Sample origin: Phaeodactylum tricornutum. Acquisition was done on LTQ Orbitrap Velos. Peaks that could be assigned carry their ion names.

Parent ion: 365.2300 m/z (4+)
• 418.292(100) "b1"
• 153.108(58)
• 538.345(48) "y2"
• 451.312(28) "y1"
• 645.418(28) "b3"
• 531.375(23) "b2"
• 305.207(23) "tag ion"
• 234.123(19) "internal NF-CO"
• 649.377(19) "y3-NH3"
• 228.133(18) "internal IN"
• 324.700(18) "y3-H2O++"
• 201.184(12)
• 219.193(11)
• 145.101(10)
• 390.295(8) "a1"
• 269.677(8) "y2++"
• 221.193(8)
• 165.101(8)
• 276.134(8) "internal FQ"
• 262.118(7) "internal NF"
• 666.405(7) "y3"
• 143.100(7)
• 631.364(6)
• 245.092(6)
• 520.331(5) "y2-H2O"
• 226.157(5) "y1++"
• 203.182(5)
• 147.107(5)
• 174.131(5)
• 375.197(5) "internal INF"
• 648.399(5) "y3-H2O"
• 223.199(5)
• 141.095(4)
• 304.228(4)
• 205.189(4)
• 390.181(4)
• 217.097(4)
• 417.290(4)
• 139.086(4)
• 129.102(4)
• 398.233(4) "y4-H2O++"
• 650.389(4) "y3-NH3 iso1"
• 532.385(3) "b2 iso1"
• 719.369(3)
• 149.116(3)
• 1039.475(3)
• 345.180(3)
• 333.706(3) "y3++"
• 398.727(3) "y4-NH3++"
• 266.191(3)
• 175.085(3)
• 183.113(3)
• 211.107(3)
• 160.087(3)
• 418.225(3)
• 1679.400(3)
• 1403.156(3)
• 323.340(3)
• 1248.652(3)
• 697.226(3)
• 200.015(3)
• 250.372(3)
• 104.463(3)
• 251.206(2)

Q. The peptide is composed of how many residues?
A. Number of residues: 7.

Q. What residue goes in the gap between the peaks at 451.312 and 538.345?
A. The residue matching the gap of 87.033 is serine (S), residue mass 87.032.

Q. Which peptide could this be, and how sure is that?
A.
  [iTRAQ8plex]-IINFQSK[iTRAQ8plex] [very strong]

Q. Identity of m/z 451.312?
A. The peak at m/z 451.312 belongs to y1, i.e. the last residue (K), charge 1+.

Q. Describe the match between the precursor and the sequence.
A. Expected m/z 365.2289; deviation +3.1 ppm.